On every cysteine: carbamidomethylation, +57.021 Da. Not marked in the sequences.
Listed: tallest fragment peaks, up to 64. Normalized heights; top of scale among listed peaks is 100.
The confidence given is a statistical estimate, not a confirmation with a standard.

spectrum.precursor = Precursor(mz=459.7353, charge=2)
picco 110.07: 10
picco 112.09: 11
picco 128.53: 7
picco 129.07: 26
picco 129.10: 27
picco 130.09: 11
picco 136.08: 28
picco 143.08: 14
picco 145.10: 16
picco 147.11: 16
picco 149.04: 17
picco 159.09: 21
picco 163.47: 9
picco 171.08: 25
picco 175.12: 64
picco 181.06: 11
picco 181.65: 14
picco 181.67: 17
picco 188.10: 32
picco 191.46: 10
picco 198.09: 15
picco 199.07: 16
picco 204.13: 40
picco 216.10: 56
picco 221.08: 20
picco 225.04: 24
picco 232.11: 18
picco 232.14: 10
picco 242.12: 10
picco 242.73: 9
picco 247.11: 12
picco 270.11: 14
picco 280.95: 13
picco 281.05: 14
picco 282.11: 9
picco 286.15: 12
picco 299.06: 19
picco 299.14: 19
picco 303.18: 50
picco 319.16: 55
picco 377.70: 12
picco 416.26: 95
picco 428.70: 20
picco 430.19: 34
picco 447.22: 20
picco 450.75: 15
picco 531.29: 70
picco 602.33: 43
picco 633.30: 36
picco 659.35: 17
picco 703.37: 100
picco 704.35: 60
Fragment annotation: y1 +R 175.12, y3 +GA 303.18, y4 +I 416.26, y5 +D 531.29, y6 +A 602.33, y7 +T 703.37, b2 +TN 216.10, y3-NH3 286.15, b2-H2O 198.09, b2-NH3 199.07, b3-H2O 299.14, a2 188.10, internal GA 129.07, immonium R-NH3 112.09
Top hit: TNTADIGAR (confident, 99%)
Modified residues: none
Theoretical neutral mass: 917.4567 Da
Error: -0.7 ppm
Intensity explained: 45%
Bond coverage: 6 of 8
Measured neutral mass: 917.456 Da

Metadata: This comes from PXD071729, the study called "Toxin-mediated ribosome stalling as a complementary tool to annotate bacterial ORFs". Organism(s): Mycobacterium tuberculosis H37Rv. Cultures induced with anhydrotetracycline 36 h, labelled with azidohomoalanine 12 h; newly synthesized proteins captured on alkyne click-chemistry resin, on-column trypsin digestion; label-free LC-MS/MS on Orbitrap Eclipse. Enzyme used for proteolysis: trypsin. The instrument in this experiment was Orbitrap Eclipse.